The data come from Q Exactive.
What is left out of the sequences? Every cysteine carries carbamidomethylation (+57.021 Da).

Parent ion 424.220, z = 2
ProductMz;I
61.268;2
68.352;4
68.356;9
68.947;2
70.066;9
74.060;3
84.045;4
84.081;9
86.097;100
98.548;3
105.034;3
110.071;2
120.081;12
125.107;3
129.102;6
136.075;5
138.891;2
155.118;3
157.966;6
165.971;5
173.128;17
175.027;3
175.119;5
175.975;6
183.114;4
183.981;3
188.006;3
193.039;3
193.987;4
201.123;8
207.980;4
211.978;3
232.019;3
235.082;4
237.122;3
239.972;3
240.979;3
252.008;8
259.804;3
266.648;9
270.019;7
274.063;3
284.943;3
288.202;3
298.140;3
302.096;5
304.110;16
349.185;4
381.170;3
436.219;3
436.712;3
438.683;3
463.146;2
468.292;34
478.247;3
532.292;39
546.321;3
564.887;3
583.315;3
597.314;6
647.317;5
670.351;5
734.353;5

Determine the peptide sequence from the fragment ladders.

The uncharged mass of the precursor at m/z 424.220 (2+) is 846.425 Da.

Reading from the C-terminal end, the y series starts at water plus a proton (19.018):
y1 175.119: +156.101 = R
y2 288.202: +113.083 = L/I
y4 532.292: +244.090 = tentatively M(+15.99) + P, order unknown
y5 647.317: +115.025 = D
y6 734.353: +87.036 = S
Delta (MH+ - last y): 113.08 = L/I

What the steps support is LSD(244.090 Da)LR; they leave the rest open. I and L are not distinguished.

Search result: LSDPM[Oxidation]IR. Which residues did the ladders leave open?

244.090 Da is PM[Oxidation], whose residues add up to 244.088.
Its calculated mass is 846.427 Da, and the precursor gives 846.425.

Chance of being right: 99%
Peak annotations: 86.097 L/I immonium | 532.292 y4 | 468.292 y4-CH4SO | 173.128 a2 | 70.066 P immonium | 266.648 y4++ | 201.123 b2 | 734.353 y6 | 647.317 y5 | 175.119 y1 | 670.351 y6-CH4SO | 183.114 b2-H2O | 583.315 y5-CH4SO | 298.140 b3-H2O | 288.202 y2